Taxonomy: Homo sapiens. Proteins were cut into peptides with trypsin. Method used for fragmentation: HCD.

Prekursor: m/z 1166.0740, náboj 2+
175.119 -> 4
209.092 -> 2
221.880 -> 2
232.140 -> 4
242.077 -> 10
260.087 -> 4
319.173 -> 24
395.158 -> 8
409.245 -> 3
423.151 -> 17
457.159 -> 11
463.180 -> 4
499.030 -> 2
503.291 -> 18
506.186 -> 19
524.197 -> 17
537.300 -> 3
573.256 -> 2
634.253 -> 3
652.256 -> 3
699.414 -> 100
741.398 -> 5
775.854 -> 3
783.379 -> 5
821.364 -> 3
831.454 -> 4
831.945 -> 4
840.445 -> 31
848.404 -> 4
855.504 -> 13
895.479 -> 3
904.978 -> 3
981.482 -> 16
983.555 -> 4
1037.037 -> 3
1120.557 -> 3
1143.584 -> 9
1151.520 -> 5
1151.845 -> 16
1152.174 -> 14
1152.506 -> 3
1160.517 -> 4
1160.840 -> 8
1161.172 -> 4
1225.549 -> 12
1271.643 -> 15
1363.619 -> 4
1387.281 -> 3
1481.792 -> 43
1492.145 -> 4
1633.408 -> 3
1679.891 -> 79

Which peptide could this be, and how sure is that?
1. (carb)-SEYTQPTPIQC(cam)QGVPVALSGR (confidence 99%)

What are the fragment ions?
175.119,y1
232.140,y2
242.077,b2-H2O
260.087,b2
319.173,y3
395.158,a3
409.245,internal-PTPI
423.151,b3
503.291,y5
506.186,b4-H2O
524.197,b4
537.300,internal-PTPIQ
634.253,b5-H2O
652.256,b5
699.414,y7
741.398,y14 2+
831.454,y16-H2O 2+
831.945,y16-NH3 2+
840.445,y16 2+
855.504,y9
895.479,y17-H2O 2+
983.555,y10
1143.584,y11
1271.643,y12
1481.792,y14
1679.891,y16

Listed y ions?
y1, y2, y3, y5, y7, y9, y10, y11, y12, y14 and y16.

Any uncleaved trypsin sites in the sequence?
Missed sites: 0.

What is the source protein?
ATP-dependent RNA helicase DDX42 (DDX42, Q86XP3), residues 271 to 291.

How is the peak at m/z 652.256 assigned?
That peak, m/z 652.256, is b5: the first 5 residues (SEYTQ), charge 1+.